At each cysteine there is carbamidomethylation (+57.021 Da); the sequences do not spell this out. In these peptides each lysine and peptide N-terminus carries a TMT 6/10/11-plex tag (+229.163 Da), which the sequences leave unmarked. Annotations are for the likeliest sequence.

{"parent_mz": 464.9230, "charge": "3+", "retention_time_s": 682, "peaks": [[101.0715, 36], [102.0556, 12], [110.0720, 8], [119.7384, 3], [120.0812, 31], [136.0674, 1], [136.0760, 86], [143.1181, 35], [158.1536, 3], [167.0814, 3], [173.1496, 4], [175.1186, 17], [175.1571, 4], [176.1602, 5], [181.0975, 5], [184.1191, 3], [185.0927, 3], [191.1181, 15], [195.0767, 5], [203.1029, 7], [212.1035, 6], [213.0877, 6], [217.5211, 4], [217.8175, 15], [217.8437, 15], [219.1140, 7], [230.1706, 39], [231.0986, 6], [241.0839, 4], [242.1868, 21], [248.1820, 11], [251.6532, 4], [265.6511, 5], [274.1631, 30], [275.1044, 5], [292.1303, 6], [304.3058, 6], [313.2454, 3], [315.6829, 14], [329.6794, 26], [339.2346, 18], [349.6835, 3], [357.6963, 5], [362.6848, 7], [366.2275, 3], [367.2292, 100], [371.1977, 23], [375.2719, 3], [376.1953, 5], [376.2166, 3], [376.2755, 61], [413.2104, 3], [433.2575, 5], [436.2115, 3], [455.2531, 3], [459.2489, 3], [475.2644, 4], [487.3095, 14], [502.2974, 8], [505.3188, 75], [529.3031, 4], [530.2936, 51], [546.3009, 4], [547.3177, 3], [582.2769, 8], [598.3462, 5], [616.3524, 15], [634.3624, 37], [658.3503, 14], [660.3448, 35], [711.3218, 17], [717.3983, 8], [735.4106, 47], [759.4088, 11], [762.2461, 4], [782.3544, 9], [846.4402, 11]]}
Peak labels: {"y1 +K": 376.28, "y2 +E": 505.32, "y3 +E": 634.36, "y4 +T": 735.41, "b1 +H": 367.23, "b1^2+": 184.12, "b2 +Y": 530.29, "b2^2+": 265.65, "b3 +Q": 658.35, "b3^2+": 329.68, "b4 +T": 759.41, "y2-H2O": 487.31, "y3-H2O": 616.35, "y4-H2O": 717.40, "y5-NH3": 846.44, "b4-H2O^2+": 371.20, "b5-NH3^2+": 436.21, "a1": 339.23, "a2": 502.30, "prec-NH3^3+": 459.25, "int TE-CO": 203.10, "int TE-H2O": 213.09, "int TE": 231.10, "int YQ": 292.13, "imm. Q": 101.07, "imm. E": 102.06, "imm. H": 110.07, "imm. Y": 136.08, "whole tag": 230.17}
Peptide: HYQTEEK (prob. 99%)
Modified residues: only the fixed ones | Molecular formula: C56[13C]8H99N13[15N]2O19 | Calculated mass: 1391.7451 Da | Precursor error: +1.5 ppm | Explained intensity: 64% | Bonds covered: 6 of 6 | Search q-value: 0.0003 | From protein: General transcription factor IIF subunit 2 (Gtf2f2, Q01750) | Protein positions: 241-247 | Organism: Rattus norvegicus | Observed mass: 1391.747 Da | Order not fixed by the main ion series: none

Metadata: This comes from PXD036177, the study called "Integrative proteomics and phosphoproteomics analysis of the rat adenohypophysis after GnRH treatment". The sample originates from Rattus norvegicus. The protease here was trypsin. MS2 spectra: HCD, acquired on Q Exactive HF.